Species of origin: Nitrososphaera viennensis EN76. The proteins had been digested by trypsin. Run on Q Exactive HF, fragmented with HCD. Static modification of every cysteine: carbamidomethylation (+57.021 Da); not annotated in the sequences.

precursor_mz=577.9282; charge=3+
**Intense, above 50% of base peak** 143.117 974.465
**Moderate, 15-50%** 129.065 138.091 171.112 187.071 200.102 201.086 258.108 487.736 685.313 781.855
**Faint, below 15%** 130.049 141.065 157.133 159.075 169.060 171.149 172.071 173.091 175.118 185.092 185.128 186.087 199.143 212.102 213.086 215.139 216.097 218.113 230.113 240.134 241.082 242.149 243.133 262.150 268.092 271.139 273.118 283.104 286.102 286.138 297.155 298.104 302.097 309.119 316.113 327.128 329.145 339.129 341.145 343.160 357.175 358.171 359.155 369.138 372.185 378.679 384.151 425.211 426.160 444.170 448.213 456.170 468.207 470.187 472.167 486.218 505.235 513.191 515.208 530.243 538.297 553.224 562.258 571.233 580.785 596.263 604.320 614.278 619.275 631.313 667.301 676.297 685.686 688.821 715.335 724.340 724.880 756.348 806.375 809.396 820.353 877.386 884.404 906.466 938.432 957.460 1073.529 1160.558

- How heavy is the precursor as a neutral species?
  1730.763 Da, from (m/z − 1.00728) × 3.

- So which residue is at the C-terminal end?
  That is alanine (A).

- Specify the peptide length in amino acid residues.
  It contains 19 residues.

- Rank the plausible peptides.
  1) GAEGEAVAAQTGAETNGQA, confident

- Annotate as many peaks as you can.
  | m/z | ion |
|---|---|
| 129.07 | b2 |
| 200.10 | y2-H2O |
| 201.09 | y2-NH3 |
| 218.11 | y2 |
| 230.11 | a3 |
| 258.11 | b3 |
| 426.16 | b5-H2O |
| 444.17 | b5 |
| 515.21 | b6 |
| 596.26 | b7-H2O |
| 614.28 | b7 |
| 667.30 | b8-H2O |
| 685.31 | b8 |
| 756.35 | b9 |
| 884.40 | b10 |
Another precursor seems to contribute: AVDADTSVPASDKWDR (3+, m/z 578.27): b2 171.11, y1 175.12, b3 286.14, b4 357.18, y4 604.32, y6 806.38, y8 974.47, y9 1073.53, y10 1160.56